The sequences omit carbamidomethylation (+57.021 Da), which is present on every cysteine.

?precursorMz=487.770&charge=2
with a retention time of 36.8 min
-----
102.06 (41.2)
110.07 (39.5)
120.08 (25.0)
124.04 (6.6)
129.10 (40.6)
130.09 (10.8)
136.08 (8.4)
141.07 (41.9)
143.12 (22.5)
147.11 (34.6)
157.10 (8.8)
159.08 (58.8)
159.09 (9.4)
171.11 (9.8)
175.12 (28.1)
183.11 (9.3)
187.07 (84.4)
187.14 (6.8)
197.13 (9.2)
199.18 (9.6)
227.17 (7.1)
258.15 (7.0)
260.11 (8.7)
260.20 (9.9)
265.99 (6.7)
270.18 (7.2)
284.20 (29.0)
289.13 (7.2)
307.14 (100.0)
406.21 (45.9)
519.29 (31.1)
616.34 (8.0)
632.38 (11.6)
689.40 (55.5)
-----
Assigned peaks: 147.11 = y1 +K; 307.14 = y2 +C; 406.21 = y3 +V; 519.29 = y4 +L; 632.38 = y5 +L; 689.40 = y6 +G; 187.07 = b2 +GE; 129.10 = y1-H2O; 130.09 = y1-NH3; 289.13 = y2-H2O; 159.08 = a2; 258.15 = a3; 143.12 = internal GL-CO; 157.10 = internal VG; 171.11 = internal GL; 199.18 = internal LL-CO; 227.17 = internal LL; 260.11 = internal VC; 270.18 = internal VGL; 284.20 = internal GLL; 102.06 = imm. E
Best candidate: GEVGLLVCK (99%)
Modified residues: only the fixed ones
Share of listed intensity explained: 75%
Bond coverage: 7 of 8
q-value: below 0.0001
Protein match: Long-chain fatty acid transport protein 2 (SLC27A2, O14975)
Position in protein: 420-428
Species: Homo sapiens
Neutral mass: 973.525 Da

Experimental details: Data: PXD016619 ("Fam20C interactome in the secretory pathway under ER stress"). The specimen is from Homo sapiens. Conditions of this sample: strain: HepG2; material: cells; genotype: FLAG-tagged Fam20C overexpression; extract: anti-FLAG immunoprecipitation, in-gel digest. Digestion: trypsin. Fragmentation by HCD; spectra measured on Q Exactive.